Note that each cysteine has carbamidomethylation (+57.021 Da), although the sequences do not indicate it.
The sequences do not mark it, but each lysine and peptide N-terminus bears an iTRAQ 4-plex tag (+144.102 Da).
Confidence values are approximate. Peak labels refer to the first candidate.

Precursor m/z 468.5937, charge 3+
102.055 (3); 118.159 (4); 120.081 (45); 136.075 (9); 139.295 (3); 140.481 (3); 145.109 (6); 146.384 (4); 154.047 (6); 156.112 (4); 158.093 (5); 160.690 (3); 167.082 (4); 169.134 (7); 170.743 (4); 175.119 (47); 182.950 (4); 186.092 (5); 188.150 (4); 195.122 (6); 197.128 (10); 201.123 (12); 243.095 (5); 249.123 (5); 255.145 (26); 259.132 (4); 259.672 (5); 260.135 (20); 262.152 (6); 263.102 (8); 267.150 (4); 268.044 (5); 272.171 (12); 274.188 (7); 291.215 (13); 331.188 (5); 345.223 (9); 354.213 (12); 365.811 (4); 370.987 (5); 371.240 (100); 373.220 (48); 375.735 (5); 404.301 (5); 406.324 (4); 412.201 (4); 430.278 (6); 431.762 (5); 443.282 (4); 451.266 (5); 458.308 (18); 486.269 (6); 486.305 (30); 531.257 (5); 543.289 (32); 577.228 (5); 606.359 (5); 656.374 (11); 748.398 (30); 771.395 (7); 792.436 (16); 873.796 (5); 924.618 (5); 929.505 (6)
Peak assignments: [(371.24, "y3"), (373.22, "b2"), (175.12, "y1"), (120.08, "imm. F"), (543.29, "y5"), (748.40, "b5"), (486.31, "b3"), (260.14, "b1"), (458.31, "a3"), (354.21, "y3-17"), (656.37, "y6"), (197.13, "int. PV"), (345.22, "a2"), (263.10, "int. FD"), (274.19, "y2"), (771.40, "y7"), (169.13, "int. PV-28"), (486.27, "y4"), (145.11, "cleaved tag"), (158.09, "y1-17")]
Shortlist:
1. DLIFDLGDPVR - 99%
PTMs: only the fixed ones | Chemical formula: C61[13C]3H102N15[15N]O19 | Calculated monoisotopic mass: 1402.7578 Da | Share of listed intensity explained: 64% | Bonds covered: 10 of 10 | Neutral mass: 1402.759 Da | Stretches of unproven order: none

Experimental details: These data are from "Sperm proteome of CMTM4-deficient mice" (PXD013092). The sample material stems from Mus musculus. Experimental condition: material: sperm; itraq mix: Cmtm4 knockout and wild type. Cleaved with trypsin. Spectra from Q Exactive.